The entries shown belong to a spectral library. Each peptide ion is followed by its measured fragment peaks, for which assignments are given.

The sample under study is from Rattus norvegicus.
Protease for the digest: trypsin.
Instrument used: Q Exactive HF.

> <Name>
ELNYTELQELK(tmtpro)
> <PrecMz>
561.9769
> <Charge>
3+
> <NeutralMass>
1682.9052
Mass & RelativeIntensity & Annotation \\
110.07 & 95 &  \\
120.08 & 133 &  \\
136.08 & 160 & Y immonium \\
175.12 & 31 &  \\
197.13 & 153 &  \\
201.12 & 30 &  \\
213.09 & 35 & internal TE-H2O \\
215.14 & 172 & a2 \\
225.12 & 79 & b2-H2O \\
230.17 & 88 &  \\
231.10 & 54 & internal TE \\
233.18 & 24 &  \\
241.08 & 52 &  \\
242.15 & 57 & internal LQ \\
243.13 & 58 & b2 \\
250.12 & 61 & internal NY-CO \\
258.11 & 57 & internal QE \\
278.11 & 58 & internal NY \\
305.21 & 92 & intact tag \\
323.23 & 44 &  \\
339.17 & 140 & b3-H2O \\
344.12 & 29 &  \\
344.18 & 24 & internal TEL \\
357.18 & 68 & b3 \\
361.15 & 73 & internal NYT-H2O \\
371.19 & 34 & internal ELQ \\
376.15 & 30 &  \\
379.16 & 25 & internal NYT \\
388.29 & 62 &  \\
440.28 & 31 &  \\
450.32 & 28 &  \\
451.32 & 999 & y1 \\
461.30 & 24 &  \\
463.28 & 50 &  \\
474.24 & 52 &  \\
475.32 & 77 &  \\
489.34 & 32 &  \\
491.28 & 32 &  \\
502.23 & 43 & b4-H2O \\
517.37 & 30 &  \\
534.35 & 41 &  \\
552.37 & 30 &  \\
564.40 & 417 & y2 \\
568.24 & 49 &  \\
585.27 & 59 &  \\
586.25 & 36 &  \\
603.28 & 72 & b5-H2O \\
621.29 & 37 & b5 \\
630.45 & 33 &  \\
645.37 & 72 &  \\
675.44 & 74 & y3-H2O \\
693.45 & 256 & y3 \\
714.31 & 32 &  \\
715.30 & 37 &  \\
727.44 & 25 &  \\
732.32 & 88 & b6-H2O \\
750.33 & 68 & b6 \\
786.47 & 28 &  \\
803.50 & 53 & y4-H2O \\
804.48 & 69 & y4-NH3 \\
821.51 & 41 & y4 \\
1123.70 & 441 &  \\
1183.64 & 39 &  \\
1330.71 & 28 &  \\
Confidence: 99%